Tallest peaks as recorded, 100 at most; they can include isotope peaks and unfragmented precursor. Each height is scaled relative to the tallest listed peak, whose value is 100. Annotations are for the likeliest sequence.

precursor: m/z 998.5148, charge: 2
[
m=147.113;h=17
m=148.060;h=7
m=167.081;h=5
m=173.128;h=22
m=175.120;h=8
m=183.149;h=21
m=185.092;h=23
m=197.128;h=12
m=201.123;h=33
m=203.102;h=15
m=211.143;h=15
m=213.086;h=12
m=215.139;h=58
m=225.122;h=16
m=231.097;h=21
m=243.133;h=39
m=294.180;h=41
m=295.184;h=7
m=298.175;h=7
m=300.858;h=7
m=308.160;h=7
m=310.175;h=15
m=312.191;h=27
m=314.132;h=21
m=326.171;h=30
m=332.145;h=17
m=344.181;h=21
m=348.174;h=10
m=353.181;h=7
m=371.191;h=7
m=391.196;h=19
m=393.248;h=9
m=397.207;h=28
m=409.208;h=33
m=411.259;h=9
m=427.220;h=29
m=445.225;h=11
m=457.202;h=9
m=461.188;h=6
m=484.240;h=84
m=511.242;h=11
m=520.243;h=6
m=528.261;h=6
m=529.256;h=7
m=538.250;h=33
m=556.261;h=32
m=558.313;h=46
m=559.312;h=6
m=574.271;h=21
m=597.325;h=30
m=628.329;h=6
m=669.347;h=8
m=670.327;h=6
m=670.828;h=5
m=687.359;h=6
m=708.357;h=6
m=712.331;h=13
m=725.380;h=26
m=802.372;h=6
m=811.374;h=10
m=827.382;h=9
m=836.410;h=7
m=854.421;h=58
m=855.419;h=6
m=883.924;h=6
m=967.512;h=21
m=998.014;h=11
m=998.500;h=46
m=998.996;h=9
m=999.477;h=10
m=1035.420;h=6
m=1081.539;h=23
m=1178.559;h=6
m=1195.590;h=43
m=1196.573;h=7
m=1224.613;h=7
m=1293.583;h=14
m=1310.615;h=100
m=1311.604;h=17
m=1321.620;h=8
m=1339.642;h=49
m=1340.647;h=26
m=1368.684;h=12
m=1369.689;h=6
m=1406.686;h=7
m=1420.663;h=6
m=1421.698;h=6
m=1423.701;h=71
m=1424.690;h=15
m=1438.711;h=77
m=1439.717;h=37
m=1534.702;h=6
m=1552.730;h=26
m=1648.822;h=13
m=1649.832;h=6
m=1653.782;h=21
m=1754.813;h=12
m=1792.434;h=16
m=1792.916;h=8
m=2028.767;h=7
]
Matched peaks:
148.060  y1 +E
348.174  y3 +TV
558.313  y5 +PI
1368.684  y12
243.133  b2 +EL
371.191  b3 +Q
529.256  b5 +SA
628.329  b6 +V
725.380  b7 +P
1224.613  b11
1339.642  b12 +D
670.327  b12²⁺
1438.711  b13 +V
1648.822  b15 +PI
225.122  b2-H2O
353.181  b3-H2O
511.242  b5-H2O
708.357  b7-NH3
1321.620  b12-H2O
1421.698  b13-NH3
215.139  a2
294.180  internal-PIT-H2O
312.191  internal-PIT
411.259  internal-VPIT
295.184  internal-PIT-H2O 13C
559.312  y5 13C
670.828  b12²⁺ 13C
1340.647  b12 13C
1369.689  y12 13C
1439.717  b13 13C
1649.832  b15 13C
Ranking:
  ELQSAVPRDVEDVPITVE (99%)
Chemical formula: C86H142N22O32 | Mass error: -0.5 ppm | Intensity explained: 31% | Bond coverage: 10 of 17 | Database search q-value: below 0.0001 | Source protein: Bystin (BYSL, Q13895) | Position in protein: 420-437 | Precursor neutral mass: 1995.015 Da | Residues the ladder does not order: E1-L2, S4-A5, R8-E11, P14-I15, T16-V17
Likely also present: ELTTEIDNNIEQISSYK, charge 2, m/z 998.99; its peaks: y1 147.113, y2 310.175, b3 344.181, y3 397.207, b4 445.225, y4 484.240, b5 574.271, y5 597.325, y7 854.421, y10 1195.590, y11 1310.615, y12 1423.701, y14 1653.782

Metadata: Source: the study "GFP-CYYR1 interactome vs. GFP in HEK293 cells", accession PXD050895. The sample was taken from Homo sapiens. Sample details: strain: HEK293; material: cell lysate; extract: GFP-Trap affinity pull-down. The digest was prepared with trypsin. How were the spectra acquired? On Q Exactive HF-X, using HCD.